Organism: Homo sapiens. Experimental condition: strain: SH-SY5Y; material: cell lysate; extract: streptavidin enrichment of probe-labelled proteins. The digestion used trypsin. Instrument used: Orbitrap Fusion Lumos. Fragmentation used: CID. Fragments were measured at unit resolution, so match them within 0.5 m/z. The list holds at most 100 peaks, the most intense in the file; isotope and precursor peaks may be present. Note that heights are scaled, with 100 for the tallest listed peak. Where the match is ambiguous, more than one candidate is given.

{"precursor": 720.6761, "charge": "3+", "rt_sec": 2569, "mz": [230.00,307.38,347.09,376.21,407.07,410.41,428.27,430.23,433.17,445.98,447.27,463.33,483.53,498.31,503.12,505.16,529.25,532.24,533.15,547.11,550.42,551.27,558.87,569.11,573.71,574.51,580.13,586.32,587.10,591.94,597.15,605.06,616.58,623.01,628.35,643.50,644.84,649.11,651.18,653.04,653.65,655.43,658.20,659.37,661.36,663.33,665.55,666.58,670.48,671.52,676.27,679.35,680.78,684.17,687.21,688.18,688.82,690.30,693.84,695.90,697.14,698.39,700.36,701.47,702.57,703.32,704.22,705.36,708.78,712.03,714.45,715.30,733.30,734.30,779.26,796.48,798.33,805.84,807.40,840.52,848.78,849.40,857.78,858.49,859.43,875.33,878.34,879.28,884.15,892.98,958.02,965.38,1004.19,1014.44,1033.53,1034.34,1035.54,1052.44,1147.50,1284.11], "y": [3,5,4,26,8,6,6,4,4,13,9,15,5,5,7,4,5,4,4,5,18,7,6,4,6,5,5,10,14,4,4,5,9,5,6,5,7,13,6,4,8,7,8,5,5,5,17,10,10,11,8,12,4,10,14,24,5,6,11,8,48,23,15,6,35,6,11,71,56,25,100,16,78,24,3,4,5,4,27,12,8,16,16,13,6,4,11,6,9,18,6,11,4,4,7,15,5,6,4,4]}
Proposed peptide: SSATVTGEPPSYSSGSDSSK[TMT6plex]
Certainty: secure, 99%
Chemical formula: C86[13C]4H143N22[15N]O38
Theoretical neutral mass: 2159.0069 Da
Mass error: -0.2 ppm
Explained intensity: 37%
Cleavages seen: 10 of 19
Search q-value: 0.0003
Protein match: Nuclear pore complex protein Nup214 (NUP214, P35658)
Position in protein: 491-510
Observed mass: 2159.006 Da
Fragment assignments:
y12++: 714.45
b8+: 733.30
y14++: 807.40
y1+: 376.21
b8+ M+1: 734.30
y3+: 550.42
b19++: 892.98
y4+: 665.55
y15++: 857.78
y2+: 463.33
b18-H2O++: 840.52
y7-H2O+: 878.34
y8-H2O+: 965.38
b7-H2O+: 586.32
y4+ M+1: 666.58
b19-H2O++: 884.15
b15-H2O++: 695.90
y3+ M+1: 551.27
b5-H2O+: 428.27
y17++: 958.02
y7-H2O+ M+1: 879.28
b6-H2O+: 529.25
b11+: 1014.44
b4+: 347.09